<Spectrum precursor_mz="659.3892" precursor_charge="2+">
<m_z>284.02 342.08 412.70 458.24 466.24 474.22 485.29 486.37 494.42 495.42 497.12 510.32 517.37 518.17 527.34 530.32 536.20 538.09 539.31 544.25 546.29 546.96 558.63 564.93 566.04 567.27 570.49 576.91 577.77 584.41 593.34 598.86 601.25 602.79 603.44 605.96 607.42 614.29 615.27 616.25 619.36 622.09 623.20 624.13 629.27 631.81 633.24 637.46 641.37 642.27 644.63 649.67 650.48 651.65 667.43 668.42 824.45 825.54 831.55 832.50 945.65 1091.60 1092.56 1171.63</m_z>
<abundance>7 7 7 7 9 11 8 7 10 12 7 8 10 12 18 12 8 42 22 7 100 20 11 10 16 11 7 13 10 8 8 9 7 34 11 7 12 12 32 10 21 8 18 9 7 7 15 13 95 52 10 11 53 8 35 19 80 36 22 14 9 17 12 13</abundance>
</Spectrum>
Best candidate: ILGPIPAHMIQK
How sure: fairly confident, 95%
Chemical formula: C61H104N16O14S; Theoretical neutral mass: 1316.7639 Da; Mass error: -0.0 ppm; Backbone bonds with an ion: 5 of 11; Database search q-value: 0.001; Species: Mus musculus; Precursor neutral mass: 1316.764 Da
Marked peaks:
824.45	y7
412.70	y7^2
1091.60	y10
546.29	y10^2
602.79	y11^2
284.02	b3
494.42	b5
1171.63	b11
466.24	a5
650.48	p-H2O^2
825.54	y7 isotope
1092.56	y10 isotope

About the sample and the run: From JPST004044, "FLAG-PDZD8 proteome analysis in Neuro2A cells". Sampled organism(s): Mus musculus. The digesting enzyme was trypsin. Which instrument? LTQ Orbitrap. Fragment m/z values are accurate only to about 0.5.